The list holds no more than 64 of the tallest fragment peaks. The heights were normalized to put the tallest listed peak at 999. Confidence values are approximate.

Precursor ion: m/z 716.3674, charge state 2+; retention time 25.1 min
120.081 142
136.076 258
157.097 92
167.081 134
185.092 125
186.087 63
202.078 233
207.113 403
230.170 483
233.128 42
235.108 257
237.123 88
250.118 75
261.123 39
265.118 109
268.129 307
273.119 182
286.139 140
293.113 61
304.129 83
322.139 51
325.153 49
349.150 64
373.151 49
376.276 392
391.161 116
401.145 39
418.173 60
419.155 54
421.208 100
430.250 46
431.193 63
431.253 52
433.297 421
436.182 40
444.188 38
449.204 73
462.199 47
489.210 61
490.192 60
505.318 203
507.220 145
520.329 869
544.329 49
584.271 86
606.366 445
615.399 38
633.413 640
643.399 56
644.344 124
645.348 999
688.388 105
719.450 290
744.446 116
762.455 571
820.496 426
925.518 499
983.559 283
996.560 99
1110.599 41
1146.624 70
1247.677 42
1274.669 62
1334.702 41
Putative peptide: SFSNAYELSGK[+229.1629] (99%)
Modifications: a TMT 6/10/11-plex tag on K11
Molecular formula: C61[13C]4H99N14[15N]O21
Precursor mass error: -2.9 ppm
Matched intensity: 55%
Cleavages seen: 9 of 10
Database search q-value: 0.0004
Precursor neutral mass: 1430.720 Da
Order taken from the database: S1-F2
Peak labels: {"376.276": "y1", "433.297": "y2", "520.329": "y3", "633.413": "y4", "762.455": "y5", "925.518": "y6", "996.560": "y7", "1110.599": "y8", "235.108": "b2", "322.139": "b3", "436.182": "b4", "507.220": "b5", "615.399": "y4-H2O", "744.446": "y5-H2O", "304.129": "b3-H2O", "418.173": "b4-H2O", "419.155": "b4-NH3", "489.210": "b5-H2O", "490.192": "b5-NH3", "207.113": "a2", "186.087": "int(NA)", "265.118": "int(YE-CO)", "273.119": "int(SNA)", "293.113": "int(YE)", "349.150": "int(FSN)", "120.081": "imm. F", "136.076": "imm. Y", "230.170": "whole tag"}

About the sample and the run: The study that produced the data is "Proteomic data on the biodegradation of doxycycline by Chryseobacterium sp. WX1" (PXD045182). The sample under study is from Chryseobacterium sp. P567. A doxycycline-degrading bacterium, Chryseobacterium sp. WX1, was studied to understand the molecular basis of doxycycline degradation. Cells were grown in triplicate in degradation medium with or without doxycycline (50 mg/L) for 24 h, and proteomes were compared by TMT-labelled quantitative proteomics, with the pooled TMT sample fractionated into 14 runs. Experimental condition: strain: WX1; material: cells; time: 24 h; medium: doxycycline degradation medium. The protein sample was treated with trypsin for digestion. Instrument: Orbitrap Exploris 480, HCD.